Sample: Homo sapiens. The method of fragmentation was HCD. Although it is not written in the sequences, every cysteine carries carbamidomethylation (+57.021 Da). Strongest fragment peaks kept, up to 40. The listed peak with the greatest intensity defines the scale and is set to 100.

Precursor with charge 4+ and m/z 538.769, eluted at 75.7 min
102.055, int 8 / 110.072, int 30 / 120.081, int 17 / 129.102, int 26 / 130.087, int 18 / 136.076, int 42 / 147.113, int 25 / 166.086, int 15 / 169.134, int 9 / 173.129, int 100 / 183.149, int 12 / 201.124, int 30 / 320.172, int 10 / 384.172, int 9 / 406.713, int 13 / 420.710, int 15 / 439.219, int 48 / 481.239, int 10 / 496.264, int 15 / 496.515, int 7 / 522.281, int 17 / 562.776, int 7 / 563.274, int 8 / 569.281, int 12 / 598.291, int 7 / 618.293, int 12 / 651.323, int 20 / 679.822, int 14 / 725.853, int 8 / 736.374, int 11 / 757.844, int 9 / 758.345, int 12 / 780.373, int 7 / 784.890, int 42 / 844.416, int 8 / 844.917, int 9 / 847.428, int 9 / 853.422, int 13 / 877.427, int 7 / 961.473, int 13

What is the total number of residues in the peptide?
The peptide has 18 residues.

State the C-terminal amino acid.
Lysine [K].

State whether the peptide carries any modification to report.
Yes, this peptide has oxidation on M4.

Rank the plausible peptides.
SLVM[+15.9949]HPIYAYGSEEQRQK
Estimated confidence: 0.99
Close rivals: nothing close

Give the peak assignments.
imm. E (102.055) | imm. H (110.072) | y1-H2O (129.102) | y1-NH3 (130.087) | imm. Y (136.076) | y1 (147.113) | a2 (173.129) | b2 (201.124) | int VM[+15.9949]H (384.172) | y8(2+) (481.239) | y9(2+) (562.776) | y9(2+)+i (563.274) | y14(3+) (569.281) | y10(2+) (598.291) | y15(3+) (618.293) | y16(3+) (651.323) | y11(2+) (679.822) | y12(2+) (736.374) | y13(2+) (784.890) | y14-H2O(2+) (844.416) | y14-NH3(2+) (844.917) | y14(2+) (853.422) | y8 (961.473)

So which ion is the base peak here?
m/z 173.129 is assigned as a2, that is, the first 2 residues (SL), charge 1+, minus CO.

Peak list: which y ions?
y1, y8, y9, y10, y11, y12, y13, y14, y15 and y16.